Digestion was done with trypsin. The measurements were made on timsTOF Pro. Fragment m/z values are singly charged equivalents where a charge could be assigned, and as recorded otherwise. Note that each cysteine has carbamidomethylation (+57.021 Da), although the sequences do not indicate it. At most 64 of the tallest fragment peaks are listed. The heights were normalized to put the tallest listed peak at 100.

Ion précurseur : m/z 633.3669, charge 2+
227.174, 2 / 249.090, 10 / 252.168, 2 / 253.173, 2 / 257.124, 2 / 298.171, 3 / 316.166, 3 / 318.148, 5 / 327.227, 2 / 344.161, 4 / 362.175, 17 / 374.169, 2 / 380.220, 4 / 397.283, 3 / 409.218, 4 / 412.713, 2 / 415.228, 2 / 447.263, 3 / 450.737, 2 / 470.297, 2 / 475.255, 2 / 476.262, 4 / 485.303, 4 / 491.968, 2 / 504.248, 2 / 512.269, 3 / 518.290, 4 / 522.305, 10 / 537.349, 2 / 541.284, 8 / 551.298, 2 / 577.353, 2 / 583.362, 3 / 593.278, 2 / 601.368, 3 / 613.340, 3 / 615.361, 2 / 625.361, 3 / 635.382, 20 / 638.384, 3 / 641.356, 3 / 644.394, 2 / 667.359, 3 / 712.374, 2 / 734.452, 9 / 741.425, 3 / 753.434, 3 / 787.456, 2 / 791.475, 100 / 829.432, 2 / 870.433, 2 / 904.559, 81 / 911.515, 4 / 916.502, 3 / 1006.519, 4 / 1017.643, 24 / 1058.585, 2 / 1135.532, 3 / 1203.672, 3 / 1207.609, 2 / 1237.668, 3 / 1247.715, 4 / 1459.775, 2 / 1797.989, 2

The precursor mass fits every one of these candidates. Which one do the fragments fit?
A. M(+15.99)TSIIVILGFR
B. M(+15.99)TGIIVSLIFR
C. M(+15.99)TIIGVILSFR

M(+15.99)TIIGVILSFR, choice C. Matched b and y ions by option: 2 for A, 4 for B and 10 for C.

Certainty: 99%
Matched peaks: {"227.174": "internal II", "249.090": "b2", "344.161": "b3-H2O", "362.175": "b3", "409.218": "y3", "447.263": "a4", "475.255": "b4", "522.305": "y4", "601.368": "parent-CH4SO^2+", "613.340": "b6-H2O", "635.382": "y5", "734.452": "y6", "791.475": "y7", "904.559": "y8", "1017.643": "y9"}